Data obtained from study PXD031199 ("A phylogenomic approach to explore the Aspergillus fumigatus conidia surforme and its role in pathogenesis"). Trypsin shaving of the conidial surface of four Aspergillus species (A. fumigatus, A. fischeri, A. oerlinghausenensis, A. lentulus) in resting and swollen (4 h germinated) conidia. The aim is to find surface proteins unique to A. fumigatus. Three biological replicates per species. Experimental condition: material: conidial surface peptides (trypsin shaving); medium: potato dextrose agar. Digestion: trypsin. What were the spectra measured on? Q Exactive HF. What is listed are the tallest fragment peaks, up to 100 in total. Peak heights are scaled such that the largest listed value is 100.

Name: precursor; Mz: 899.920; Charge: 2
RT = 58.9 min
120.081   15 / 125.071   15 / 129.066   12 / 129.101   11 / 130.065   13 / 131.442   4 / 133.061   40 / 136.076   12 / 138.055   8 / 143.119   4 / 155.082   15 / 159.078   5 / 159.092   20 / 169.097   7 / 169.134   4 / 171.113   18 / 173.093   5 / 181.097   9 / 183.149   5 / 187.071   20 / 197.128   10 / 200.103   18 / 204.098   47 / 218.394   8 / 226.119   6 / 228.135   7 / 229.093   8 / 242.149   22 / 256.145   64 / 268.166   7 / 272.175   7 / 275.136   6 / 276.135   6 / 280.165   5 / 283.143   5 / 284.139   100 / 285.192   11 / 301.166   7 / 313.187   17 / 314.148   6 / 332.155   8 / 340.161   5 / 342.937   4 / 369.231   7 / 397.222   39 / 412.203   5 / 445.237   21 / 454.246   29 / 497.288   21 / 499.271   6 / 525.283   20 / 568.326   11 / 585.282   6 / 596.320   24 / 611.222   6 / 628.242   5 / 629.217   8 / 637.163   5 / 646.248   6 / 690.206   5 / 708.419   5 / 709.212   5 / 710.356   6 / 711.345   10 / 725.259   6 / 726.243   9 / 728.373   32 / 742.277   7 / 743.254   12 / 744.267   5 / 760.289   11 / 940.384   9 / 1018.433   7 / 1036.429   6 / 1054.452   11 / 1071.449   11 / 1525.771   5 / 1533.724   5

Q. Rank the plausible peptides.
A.
1. SADGSNNNPTLPWLGAAN (confident, 99%)

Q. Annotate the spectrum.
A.
m/z 204.10: y2
m/z 133.06: y1
m/z 397.22: internal LPW
m/z 728.37: y7
m/z 454.25: internal PWLG
m/z 596.32: internal PWLGAA
m/z 242.15: internal LGA
m/z 445.24: y5
m/z 159.09: imm. W
m/z 187.07: y2-NH3
m/z 525.28: internal PWLGA
m/z 200.10: internal GAA
m/z 313.19: internal LGAA
m/z 743.25: b8-NH3
m/z 1054.45: b11-NH3
m/z 1071.45: b11
m/z 760.29: b8
m/z 711.35: y7-NH3
m/z 940.38: b10-H2O
m/z 629.22: b7-NH3
m/z 332.16: y4
m/z 742.28: b8-H2O
m/z 314.15: y4-H2O
m/z 646.25: b7
m/z 275.14: y3
m/z 159.08: b2
m/z 628.24: b7-H2O

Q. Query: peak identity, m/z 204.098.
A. At m/z 204.098 the ion is y2, which denotes the last 2 residues (AN), charge 1+.